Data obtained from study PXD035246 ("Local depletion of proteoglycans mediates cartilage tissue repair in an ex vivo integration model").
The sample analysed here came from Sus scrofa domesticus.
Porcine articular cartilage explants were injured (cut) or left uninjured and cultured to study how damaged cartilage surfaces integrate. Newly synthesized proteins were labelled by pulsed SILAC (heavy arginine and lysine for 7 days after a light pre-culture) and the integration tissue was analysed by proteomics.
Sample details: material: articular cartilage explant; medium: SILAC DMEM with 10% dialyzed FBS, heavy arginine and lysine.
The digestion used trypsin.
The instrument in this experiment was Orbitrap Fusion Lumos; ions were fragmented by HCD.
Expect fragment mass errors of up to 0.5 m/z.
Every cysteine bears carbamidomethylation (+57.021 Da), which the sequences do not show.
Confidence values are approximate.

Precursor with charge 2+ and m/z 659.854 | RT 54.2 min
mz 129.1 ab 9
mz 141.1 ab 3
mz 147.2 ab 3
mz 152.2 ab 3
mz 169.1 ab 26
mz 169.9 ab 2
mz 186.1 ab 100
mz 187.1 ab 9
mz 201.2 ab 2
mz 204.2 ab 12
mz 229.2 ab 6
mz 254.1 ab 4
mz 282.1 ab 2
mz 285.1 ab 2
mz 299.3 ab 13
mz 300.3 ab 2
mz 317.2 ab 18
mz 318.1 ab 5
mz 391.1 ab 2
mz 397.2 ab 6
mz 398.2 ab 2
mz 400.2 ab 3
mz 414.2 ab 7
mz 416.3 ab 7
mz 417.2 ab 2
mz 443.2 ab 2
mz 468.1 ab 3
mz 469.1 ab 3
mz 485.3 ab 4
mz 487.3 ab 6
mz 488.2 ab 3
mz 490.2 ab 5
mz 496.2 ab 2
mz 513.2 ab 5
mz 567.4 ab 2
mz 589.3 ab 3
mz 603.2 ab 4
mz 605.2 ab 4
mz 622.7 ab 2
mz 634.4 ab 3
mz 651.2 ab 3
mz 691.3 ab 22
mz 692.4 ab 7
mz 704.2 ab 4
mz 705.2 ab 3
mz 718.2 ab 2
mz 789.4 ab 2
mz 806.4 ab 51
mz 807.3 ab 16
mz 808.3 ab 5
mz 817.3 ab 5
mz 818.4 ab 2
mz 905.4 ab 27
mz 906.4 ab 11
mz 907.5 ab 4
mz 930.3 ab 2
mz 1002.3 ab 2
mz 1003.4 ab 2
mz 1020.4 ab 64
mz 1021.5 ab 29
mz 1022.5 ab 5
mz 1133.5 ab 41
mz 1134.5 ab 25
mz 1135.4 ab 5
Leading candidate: GQIDVDGFAVLGK
Est. probability: 0.99
Next best: none close
Elemental formula: C59H95N15O19
Calculated monoisotopic mass: 1317.6929 Da
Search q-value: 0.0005
Order taken from the database: G1-Q2
Interpreted peaks:
129.1,y1-18
147.2,y1
169.1,b2-17
186.1,b2
204.2,y2
282.1,b3-17
299.3,b3 or y3-18
317.2,y3
397.2,b4-17
414.2,b4
416.3,y4
417.2,y4 M+1
485.3,a5
487.3,y5
496.2,b5-17
513.2,b5
567.4,y11^2
634.4,y6
691.3,y7
692.4,y7 M+1
789.4,y8-17
806.4,y8
807.3,y8 M+1
905.4,y9
906.4,y9 M+1
1003.4,y10-17
1020.4,y10
1021.5,y10 M+1
1133.5,y11
1134.5,y11 M+1